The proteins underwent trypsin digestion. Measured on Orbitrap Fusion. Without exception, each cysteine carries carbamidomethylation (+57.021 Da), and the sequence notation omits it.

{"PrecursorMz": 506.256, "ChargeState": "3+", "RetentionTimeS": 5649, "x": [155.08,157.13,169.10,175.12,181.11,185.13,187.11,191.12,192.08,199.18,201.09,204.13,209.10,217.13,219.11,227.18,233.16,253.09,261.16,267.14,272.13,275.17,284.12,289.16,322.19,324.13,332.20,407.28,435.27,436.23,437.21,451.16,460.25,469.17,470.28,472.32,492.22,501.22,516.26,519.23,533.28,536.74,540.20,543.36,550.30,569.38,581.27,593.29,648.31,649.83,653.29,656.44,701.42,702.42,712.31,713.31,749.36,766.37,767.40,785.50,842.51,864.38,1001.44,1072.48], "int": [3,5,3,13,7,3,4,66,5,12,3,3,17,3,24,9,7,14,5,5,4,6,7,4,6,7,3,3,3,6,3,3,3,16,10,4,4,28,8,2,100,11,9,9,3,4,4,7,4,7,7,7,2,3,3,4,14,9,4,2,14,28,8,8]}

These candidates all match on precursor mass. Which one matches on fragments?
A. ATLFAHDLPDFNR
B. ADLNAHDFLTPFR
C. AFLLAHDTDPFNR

Selected: C, AFLLAHDTDPFNR.

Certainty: high, 99%
Marked peaks: int(LA-CO) 157.13, y1 175.12, int(AH-CO) 181.11, int(LA) 185.13, a2 191.12, int(LL-CO) 199.18, int(AH) 209.10, b2 219.11, int(LL) 227.18, int(FL-CO) 233.16, int(HD) 253.09, int(FL) 261.16, y4^2 267.14, y2-NH3 272.13, y2 289.16, int(LAH) 322.19, int(AHD) 324.13, b3 332.20, int(LLAH) 435.27, y3 436.23, int(LAHD) 437.21, int(HDTD) 469.17, y8-H2O^2 492.22, y8^2 501.22, y4-NH3 516.26, y4 533.28, y9^2 536.74, y10^2 593.29, y5 648.31, y11^2 649.83, y6 749.36, y7 864.38, y8 1001.44, y9 1072.48